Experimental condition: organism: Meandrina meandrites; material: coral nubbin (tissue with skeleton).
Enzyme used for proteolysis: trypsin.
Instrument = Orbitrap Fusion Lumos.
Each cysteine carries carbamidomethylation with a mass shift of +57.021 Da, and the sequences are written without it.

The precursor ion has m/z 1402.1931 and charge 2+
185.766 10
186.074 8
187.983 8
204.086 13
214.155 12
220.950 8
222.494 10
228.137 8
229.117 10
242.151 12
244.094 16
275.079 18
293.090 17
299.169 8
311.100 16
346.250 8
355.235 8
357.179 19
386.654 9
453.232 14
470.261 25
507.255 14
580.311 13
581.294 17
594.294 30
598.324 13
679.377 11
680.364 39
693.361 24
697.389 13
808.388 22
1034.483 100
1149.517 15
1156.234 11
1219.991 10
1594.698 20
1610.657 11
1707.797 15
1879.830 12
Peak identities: 507.255 (y(4)); 594.294 (y(5) +S); 693.361 (y(6) +V); 808.388 (y(7) +D); 1034.483 (y(9) +PE); 1149.517 (y(10) +D); 1594.698 (y(14)); 1707.797 (y(15) +L); 242.151 (b(2) +QL); 355.235 (b(3) +I); 470.261 (b(4) +D); 598.324 (b(5) +Q); 697.389 (b(6) +V); 453.232 (b(4)-NH3); 580.311 (b(5)-H2O); 581.294 (b(5)-NH3); 679.377 (b(6)-H2O); 680.364 (b(6)-NH3); 214.155 (a(2)); 228.137 (internal QV); 229.117 (internal ID); 244.094 (internal DQ); 357.179 (internal IDQ)
Peptide call: QLIDQVVQTALSETQDPEDVSCTVK
Confidence: confident, 99%
Modifications: only the fixed ones; Elemental formula: C117H195N31O46S; Bonds covered: 13 of 24; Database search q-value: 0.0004; Measured neutral mass: 2802.372 Da